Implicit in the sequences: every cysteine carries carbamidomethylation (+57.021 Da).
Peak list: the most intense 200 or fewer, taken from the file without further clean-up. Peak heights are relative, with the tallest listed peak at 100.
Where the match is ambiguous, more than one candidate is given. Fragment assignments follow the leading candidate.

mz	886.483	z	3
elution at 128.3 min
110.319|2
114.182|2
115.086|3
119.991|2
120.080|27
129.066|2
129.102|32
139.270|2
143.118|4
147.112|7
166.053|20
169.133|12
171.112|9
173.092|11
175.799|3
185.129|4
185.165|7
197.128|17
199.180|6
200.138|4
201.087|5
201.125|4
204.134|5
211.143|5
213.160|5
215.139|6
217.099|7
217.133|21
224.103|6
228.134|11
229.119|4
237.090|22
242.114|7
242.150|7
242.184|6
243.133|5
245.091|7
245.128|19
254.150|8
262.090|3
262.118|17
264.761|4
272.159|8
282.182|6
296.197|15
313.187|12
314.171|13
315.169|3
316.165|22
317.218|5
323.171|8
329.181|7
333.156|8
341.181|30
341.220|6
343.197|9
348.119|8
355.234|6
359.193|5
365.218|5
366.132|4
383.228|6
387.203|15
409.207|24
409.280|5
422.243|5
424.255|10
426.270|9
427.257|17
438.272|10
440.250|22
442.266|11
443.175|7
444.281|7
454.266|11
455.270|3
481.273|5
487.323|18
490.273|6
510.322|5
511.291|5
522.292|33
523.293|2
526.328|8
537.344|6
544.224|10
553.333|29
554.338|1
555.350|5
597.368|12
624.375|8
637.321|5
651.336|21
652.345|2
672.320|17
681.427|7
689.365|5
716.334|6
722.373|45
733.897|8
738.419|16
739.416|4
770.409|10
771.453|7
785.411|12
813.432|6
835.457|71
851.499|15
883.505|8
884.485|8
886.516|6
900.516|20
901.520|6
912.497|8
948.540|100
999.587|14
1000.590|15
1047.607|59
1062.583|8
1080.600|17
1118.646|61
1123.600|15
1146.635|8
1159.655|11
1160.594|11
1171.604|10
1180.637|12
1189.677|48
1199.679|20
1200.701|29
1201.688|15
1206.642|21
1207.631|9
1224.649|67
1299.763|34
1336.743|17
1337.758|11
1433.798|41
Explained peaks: [(147.11, "y1"), (409.21, "y3"), (522.29, "y4"), (651.34, "y5"), (722.37, "y6"), (835.46, "y7"), (948.54, "y8"), (1047.61, "y9"), (1118.65, "y10"), (1189.68, "y11"), (1336.74, "y12"), (1433.80, "y13"), (242.11, "b3"), (341.18, "b4"), (440.25, "b5"), (553.33, "b6"), (681.43, "b7"), (341.22, "b7^2"), (1123.60, "b11"), (1224.65, "b12"), (770.41, "b15^2"), (129.10, "y1-H2O"), (1199.68, "y22-H2O^2"), (224.10, "b3-H2O"), (323.17, "b4-H2O"), (422.24, "b5-H2O"), (424.26, "b9-H2O^2"), (1206.64, "b12-H2O"), (313.19, "a4"), (143.12, "int AV-CO"), (169.13, "int PV-CO"), (171.11, "int AV"), (173.09, "int AE-CO"), (185.13, "int LA"), (185.17, "int VL-CO"), (197.13, "int PV"), (201.09, "int AE"), (213.16, "int VL"), (215.14, "int EI-CO"), (217.13, "int PF-CO"), (242.15, "int AAV"), (242.18, "int LK"), (243.13, "int EI"), (245.13, "int PF"), (296.20, "int PVV"), (314.17, "int LAE"), (316.17, "int PFA"), (355.23, "int AAVI"), (383.23, "int SPVV"), (387.20, "int PFAA"), (409.28, "int PVVL"), (426.27, "int LKPS"), (427.26, "int ILAE"), (443.18, "int PSEE"), (544.22, "int PSEET"), (120.08, "Imm-F"), (523.29, "y4 M+1"), (554.34, "b6 M+1"), (652.35, "y5 M+1"), (1337.76, "y12 M+1")]
Assignment: GSPVVLKPSEETPFAAVILAEIFDK
Confidence in the match: very high
Formula: C124H197N27O37
Calculated mass: 2656.4364 Da
Bond coverage: 18 of 24
Protein match: Putative aldehyde dehydrogenase (SAV2122, Q99SD6)
Observed mass: 2656.427 Da
Specificity: one end was not made by the enzyme
Stretches of unproven order: G1-P3, P8-E11, F23-D24

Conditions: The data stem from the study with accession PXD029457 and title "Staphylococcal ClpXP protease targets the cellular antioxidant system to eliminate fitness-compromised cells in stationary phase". Organism: Staphylococcus aureus. Proteolysis: trypsin. The instrument was Orbitrap Fusion Lumos.